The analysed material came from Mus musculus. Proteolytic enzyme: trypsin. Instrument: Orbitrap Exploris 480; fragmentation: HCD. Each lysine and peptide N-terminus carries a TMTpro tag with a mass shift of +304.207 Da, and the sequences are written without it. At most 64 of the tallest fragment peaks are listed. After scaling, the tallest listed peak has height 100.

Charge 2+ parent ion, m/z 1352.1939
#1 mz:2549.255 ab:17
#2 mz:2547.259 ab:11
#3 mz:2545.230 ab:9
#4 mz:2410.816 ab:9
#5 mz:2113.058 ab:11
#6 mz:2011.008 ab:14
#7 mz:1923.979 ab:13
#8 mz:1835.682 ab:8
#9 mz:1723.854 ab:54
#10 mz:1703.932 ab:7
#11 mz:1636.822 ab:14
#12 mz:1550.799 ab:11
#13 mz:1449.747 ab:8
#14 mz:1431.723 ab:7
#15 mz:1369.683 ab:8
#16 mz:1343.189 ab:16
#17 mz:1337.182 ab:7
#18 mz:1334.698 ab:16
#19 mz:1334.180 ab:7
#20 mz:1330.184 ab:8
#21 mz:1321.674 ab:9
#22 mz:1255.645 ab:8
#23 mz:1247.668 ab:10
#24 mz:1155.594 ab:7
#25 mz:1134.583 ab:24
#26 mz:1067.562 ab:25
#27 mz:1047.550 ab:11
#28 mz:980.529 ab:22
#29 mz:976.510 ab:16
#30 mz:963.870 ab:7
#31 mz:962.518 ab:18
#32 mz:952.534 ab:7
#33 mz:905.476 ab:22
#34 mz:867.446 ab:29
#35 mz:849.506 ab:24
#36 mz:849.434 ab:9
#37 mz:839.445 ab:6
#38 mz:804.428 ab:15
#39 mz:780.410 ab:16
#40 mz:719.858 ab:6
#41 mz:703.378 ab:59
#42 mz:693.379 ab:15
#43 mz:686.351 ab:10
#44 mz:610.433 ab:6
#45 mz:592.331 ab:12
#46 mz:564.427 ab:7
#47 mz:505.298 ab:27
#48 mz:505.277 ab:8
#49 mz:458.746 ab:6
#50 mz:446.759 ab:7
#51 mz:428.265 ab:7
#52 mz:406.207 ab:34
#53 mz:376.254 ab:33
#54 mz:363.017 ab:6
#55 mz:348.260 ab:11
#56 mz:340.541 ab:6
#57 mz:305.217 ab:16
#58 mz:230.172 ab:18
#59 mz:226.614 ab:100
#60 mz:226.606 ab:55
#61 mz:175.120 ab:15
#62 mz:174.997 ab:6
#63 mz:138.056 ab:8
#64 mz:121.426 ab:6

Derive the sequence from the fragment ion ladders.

The neutral mass is 2702.373 Da for the 2+ precursor at m/z 1352.1939.

y series, reading in from the C-terminus, initial value water plus a proton (19.018):
y1 175.120: +156.102 = R
y 406.207: +231.087 = possibly C + Q (order not shown)
y 505.277: +99.070 = V
y 703.378: +198.101 = possibly P + T (order not shown)
y 804.428: +101.050 = T
y 905.476: +101.048 = T
y 976.510: +71.034 = A
y 1047.550: +71.040 = A
y 1134.583: +87.033 = S
y 1247.668: +113.085 = L/I
y 1334.698: +87.030 = S
y 1636.822: +302.124 = a gap that this step does not resolve
y 1723.854: +87.032 = S
y 1923.979: +200.125 = possibly L/I + S, or T + V (order not shown)
y 2011.008: +87.029 = S
The last y ion falls 692.37 short of MH+, which corresponds to a gap that this step does not resolve

Stepping through the b ions from the N-terminus, beginning from a proton (1.007):
b1 376.254: +375.247 = A with the terminal +304.21
b2 505.298: +129.044 = E
b3 592.331: +87.033 = S
b4 693.379: +101.048 = T
b5 780.410: +87.031 = S
b6 867.446: +87.036 = S
b7 980.529: +113.083 = L/I
b8 1067.562: +87.033 = S
b10 1255.645: +188.083 = possibly S + T (order not shown)
b11 1369.683: +114.038 = N

So far the sequence reads AESTSSLS[gap 188.083]NSLSAATT[gap 198.101]V[gap 231.087]R, with masses in place of the unread parts. Mass does not tell L from I, so L stands for either.

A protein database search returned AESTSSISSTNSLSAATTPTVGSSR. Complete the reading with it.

188.083: ST, 188.080 by calculation
198.101: PT, 198.100 by calculation
231.087: GSS, 231.086 by calculation
The peptide's calculated mass is 2702.353 Da.

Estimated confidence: secure, 99%
Ion assignments: 175.120 y1, 305.217 cleaved tag, 348.260 a1, 376.254 b1, 406.207 y4, 505.277 y5, 505.298 b2, 592.331 b3, 686.351 y7-NH3, 693.379 b4, 703.378 y7, 780.410 b5, 804.428 y8, 839.445 a6, 849.434 b6-H2O, 867.446 b6, 905.476 y9, 952.534 a7, 962.518 b7-H2O, 976.510 y10, 980.529 b7, 1047.550 y11, 1067.562 b8, 1134.583 y12, 1247.668 y13, 1255.645 b10, 1334.698 y14, 1343.189 p-H2O++, 1369.683 b11, 1431.723 y15-NH3, 1636.822 y17, 1723.854 y18, 1923.979 y20, 2011.008 y21